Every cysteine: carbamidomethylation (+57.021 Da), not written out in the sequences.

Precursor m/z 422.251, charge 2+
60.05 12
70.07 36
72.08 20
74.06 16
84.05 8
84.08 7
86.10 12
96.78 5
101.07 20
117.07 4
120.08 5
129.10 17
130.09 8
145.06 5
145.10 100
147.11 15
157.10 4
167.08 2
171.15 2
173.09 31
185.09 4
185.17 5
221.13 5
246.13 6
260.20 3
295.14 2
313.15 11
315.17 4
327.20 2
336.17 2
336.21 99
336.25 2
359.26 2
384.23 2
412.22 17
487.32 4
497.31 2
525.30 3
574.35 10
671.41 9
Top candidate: TAPSQVLK
Confidence in the match: 99%
Alternative assignments: none in contention
Mods: none | Formula: C37H66N10O12 | Monoisotopic mass: 842.4862 Da | Share of listed intensity explained: 91% | Bonds covered: 6 of 7 | Species: Escherichia coli | Residues the ladder does not order: T1-A2
Ion assignments: {"147.11": "y1", "260.20": "y2", "359.26": "y3", "487.32": "y4", "574.35": "y5", "671.41": "y6", "336.21": "y6^2+", "173.09": "b2", "129.10": "y1-18", "130.09": "y1-17", "327.20": "y6-18^2+", "74.06": "a1", "145.10": "a2", "157.10": "internal PS-28", "167.08": "internal PS-18", "185.09": "internal PS", "295.14": "internal PSQ-18", "313.15": "internal PSQ", "315.17": "internal SQV", "412.22": "internal PSQV", "525.30": "internal PSQVL", "60.05": "S immonium", "70.07": "P immonium", "72.08": "V immonium", "84.05": "Q-17 immonium", "84.08": "K-17 immonium", "86.10": "L/I immonium", "101.07": "Q immonium"}

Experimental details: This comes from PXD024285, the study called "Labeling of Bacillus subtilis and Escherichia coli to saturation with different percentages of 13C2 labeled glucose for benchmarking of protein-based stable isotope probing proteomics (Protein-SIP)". Organisms in this study: Escherichia coli and Bacillus subtilis subsp. subtilis 6051-HGW. Cell pellets lysed in SDS/DTT buffer at 95 °C, FASP tryptic digestion; 400-800 ng peptides on C18 precolumn and 50 cm PepMap C18 column, 140 min gradient, Q Exactive Plus, MS1 resolution 70,000, data-dependent MS/MS. Digest: trypsin. MS/MS on Q Exactive Plus, fragmentation by HCD.